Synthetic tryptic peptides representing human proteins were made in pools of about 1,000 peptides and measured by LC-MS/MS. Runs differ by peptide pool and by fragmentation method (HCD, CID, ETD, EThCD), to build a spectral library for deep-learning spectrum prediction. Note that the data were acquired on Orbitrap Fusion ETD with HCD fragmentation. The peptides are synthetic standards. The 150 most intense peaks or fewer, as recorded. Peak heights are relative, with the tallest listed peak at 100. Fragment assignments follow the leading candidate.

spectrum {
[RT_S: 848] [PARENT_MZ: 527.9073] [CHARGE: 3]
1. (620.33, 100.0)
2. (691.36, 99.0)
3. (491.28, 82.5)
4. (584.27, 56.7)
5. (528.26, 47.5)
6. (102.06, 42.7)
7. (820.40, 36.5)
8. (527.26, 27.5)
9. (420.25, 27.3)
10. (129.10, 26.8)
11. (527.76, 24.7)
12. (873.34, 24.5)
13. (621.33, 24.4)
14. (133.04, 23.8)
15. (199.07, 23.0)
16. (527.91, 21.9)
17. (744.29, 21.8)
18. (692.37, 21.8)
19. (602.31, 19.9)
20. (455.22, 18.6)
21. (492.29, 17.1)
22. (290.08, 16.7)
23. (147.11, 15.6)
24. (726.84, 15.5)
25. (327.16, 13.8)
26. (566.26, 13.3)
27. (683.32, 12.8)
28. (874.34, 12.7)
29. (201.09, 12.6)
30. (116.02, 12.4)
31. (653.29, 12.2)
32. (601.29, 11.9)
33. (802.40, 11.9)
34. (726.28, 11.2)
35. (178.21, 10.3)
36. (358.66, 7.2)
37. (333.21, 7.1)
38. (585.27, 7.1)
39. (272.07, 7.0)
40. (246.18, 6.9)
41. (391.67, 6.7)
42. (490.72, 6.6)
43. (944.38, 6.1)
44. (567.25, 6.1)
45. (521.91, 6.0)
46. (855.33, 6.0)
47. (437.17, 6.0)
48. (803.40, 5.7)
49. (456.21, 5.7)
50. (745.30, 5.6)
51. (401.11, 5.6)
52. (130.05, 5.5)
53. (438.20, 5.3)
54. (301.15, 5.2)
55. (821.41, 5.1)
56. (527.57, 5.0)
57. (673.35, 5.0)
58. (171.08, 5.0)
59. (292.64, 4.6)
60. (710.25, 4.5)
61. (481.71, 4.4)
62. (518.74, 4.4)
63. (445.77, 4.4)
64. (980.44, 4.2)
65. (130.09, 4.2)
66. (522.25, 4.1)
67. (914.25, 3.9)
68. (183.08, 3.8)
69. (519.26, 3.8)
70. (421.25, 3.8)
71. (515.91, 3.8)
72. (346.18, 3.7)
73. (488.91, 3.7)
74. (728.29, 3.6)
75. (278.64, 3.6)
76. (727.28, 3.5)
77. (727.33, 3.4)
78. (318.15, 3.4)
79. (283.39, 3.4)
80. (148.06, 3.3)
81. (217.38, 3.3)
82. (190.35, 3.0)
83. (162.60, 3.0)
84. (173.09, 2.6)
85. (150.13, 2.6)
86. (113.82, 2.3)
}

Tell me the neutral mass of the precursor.
From (m/z − 1.00728) × 3 we get 1580.700 Da.

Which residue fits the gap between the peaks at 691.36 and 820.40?
Spacing 129.04 -> glutamate (E), residue mass 129.04.

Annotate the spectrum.
y1 147.11, y2 246.18, y3 333.21, y4 420.25, y5 491.28, y6 620.33, y7 691.36, y7++ 346.18, y8 820.40, y9 980.44, y9++ 490.72, y12++ 683.32, y13++ 726.84, b3++ 173.09, y1-H2O 129.10, y1-NH3 130.09, y6-H2O 602.31, y7-H2O 673.35, y8-H2O 802.40, y9-H2O++ 481.71, b2-H2O 199.07, b3-H2O 327.16, b4-H2O 455.22, b4-NH3 456.21, b5-H2O 584.27, b5-H2O++ 292.64, b6-H2O 744.29, b7-H2O 873.34, b8-H2O 944.38, a1 102.06, parent-H2O+++ 521.91, parent+++ 527.91, int EA-H2O 183.08, int EA 201.09, int EC[+57.0215]-H2O 272.07, int EC[+57.0215] 290.08, immonium C(cam) 133.04, y4 13C 421.25, y5 13C 492.29, b5-H2O 13C 585.27, y6 13C 621.33, y7 13C 692.37, b6-H2O 13C 745.30, y8-H2O 13C 803.40, y8 13C 821.41, b7-H2O 13C 874.34

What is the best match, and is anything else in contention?
* ESKQEC[+57.0215]EAEASSVK (confident, 99%)

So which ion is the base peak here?
m/z 620.33 is assigned as y6, that is, the last 6 residues (EASSVK), charge 1+.

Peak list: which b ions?
b3.

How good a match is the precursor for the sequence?
The m/z should be 527.9069 in theory, so the error is +0.8 ppm.